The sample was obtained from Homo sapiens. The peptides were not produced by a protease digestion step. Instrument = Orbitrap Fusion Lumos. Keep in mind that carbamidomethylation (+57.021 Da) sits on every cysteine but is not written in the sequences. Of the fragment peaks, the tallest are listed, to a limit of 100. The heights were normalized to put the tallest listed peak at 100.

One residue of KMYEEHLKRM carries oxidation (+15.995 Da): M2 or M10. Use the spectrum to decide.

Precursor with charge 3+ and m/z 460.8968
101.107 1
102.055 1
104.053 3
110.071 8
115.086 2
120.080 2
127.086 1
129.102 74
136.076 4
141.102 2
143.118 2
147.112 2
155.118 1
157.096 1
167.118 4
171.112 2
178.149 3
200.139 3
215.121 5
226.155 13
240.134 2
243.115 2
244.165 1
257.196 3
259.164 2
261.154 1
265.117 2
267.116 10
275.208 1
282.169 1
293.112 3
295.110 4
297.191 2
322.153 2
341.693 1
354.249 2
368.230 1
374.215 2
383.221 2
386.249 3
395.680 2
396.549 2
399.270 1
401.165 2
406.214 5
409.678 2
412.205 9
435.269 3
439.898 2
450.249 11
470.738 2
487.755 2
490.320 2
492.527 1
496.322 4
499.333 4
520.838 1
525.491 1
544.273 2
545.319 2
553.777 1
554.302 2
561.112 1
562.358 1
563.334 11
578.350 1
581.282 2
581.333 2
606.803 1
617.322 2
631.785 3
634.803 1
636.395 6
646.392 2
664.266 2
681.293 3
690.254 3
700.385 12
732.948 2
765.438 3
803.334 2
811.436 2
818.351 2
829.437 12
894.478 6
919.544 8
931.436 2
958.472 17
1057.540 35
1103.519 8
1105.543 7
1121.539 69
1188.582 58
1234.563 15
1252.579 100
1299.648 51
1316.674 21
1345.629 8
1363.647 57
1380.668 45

KMYEEHLKRM[+15.9949], modified at M10. Ion evidence (y6 at 829.437, y7 at 958.472 and y8 at 1121.539) fits M10, not M2.

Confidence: firm, 99%
Peak identities:
322.153  y2
450.249  y3
563.334  y4
282.169  y4(2+)
700.385  y5
829.437  y6
958.472  y7
1121.539  y8
1252.579  y9
681.293  b5
818.351  b6
409.678  b6(2+)
931.436  b7
386.249  y3-CH4SO
499.333  y4-CH4SO
545.319  y4-H2O
636.395  y5-CH4SO
765.438  y6-CH4SO
811.436  y6-H2O
406.214  y6-H2O(2+)
894.478  y7-CH4SO
470.738  y7-H2O(2+)
1057.540  y8-CH4SO
1103.519  y8-H2O
1188.582  y9-CH4SO
1234.563  y9-H2O
243.115  b2-NH3
664.266  b5-NH3
401.165  b6-NH3(2+)
101.107  a1
1380.668  p
102.055  E immonium
104.053  M immonium
110.071  H immonium
136.076  Y immonium